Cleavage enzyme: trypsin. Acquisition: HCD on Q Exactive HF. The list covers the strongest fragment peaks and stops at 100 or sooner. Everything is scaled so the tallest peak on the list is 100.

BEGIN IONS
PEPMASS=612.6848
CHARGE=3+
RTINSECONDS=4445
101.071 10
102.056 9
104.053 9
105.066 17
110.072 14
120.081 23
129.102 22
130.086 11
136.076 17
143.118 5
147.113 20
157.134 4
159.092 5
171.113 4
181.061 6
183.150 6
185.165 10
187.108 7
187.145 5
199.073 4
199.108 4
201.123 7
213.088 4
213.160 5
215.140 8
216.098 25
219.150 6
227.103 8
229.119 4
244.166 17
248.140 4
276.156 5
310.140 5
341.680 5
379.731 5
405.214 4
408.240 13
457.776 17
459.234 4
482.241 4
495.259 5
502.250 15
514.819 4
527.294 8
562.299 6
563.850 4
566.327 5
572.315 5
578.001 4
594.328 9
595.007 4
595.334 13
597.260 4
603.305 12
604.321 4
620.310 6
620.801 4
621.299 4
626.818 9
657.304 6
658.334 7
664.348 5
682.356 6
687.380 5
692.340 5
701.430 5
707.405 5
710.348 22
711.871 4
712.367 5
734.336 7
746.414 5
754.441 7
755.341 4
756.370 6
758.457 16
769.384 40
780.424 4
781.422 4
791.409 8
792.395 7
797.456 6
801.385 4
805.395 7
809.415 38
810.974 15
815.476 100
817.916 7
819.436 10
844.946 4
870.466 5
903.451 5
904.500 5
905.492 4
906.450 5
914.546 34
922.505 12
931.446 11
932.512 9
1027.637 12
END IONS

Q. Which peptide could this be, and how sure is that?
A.
1) SQIH[Oxidation]DIVLVGGSTRIPK	probable, 90%

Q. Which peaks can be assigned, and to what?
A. imm(Q) = 101.071 | imm(H) = 110.072 | y1-H2O = 129.102 | y1-NH3 = 130.086 | y1 = 147.113 | int IV-CO = 185.165 | b2-NH3 = 199.073 | int DI-CO = 201.123 | int IV = 213.160 | b2 = 216.098 | int DI = 229.119 | y2 = 244.166 | y7 2+ = 379.731 | b7 2+ = 405.214 | y8 2+ = 408.240 | y9 2+ = 457.776 | b4 = 482.241 | int IH[Oxidation]DI = 495.259 | y11 2+ = 563.850 | b5 = 597.260 | b12-NH3 2+ = 603.305 | a6 = 682.356 | b6-H2O = 692.340 | y6 = 701.430 | b6 = 710.348 | y14 2+ = 754.441 | y7 = 758.457 | a7 = 781.422 | b7-H2O = 791.409 | b7-NH3 = 792.395 | y8-H2O = 797.456 | b7 = 809.415 | y15 2+ = 810.974 | y8 = 815.476 | b8-H2O = 904.500 | y9 = 914.546 | b8 = 922.505 | y10 = 1027.637